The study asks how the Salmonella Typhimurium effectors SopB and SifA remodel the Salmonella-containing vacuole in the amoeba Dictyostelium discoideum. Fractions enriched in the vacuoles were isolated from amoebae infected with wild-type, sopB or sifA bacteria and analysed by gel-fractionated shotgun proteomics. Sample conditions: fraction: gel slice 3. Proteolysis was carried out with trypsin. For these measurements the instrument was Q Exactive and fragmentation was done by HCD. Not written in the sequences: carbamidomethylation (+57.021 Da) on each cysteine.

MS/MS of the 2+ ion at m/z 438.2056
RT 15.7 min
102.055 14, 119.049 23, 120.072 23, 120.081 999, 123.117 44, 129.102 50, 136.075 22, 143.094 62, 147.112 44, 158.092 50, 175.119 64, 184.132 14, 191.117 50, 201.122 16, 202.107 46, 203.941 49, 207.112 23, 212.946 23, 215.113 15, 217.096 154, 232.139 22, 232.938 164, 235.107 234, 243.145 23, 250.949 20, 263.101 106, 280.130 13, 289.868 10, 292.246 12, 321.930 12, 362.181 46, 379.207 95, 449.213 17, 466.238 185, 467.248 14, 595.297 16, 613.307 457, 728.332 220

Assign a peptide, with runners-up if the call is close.
FDFSFGR - 99%

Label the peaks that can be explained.
175.119 y1; 232.139 y2; 379.207 y3; 466.238 y4; 613.307 y5; 728.332 y6; 263.101 b2; 158.092 y1-NH3; 215.113 y2-NH3; 362.181 y3-NH3; 449.213 y4-NH3; 595.297 y5-H2O; 235.107 a2; 120.081 immonium F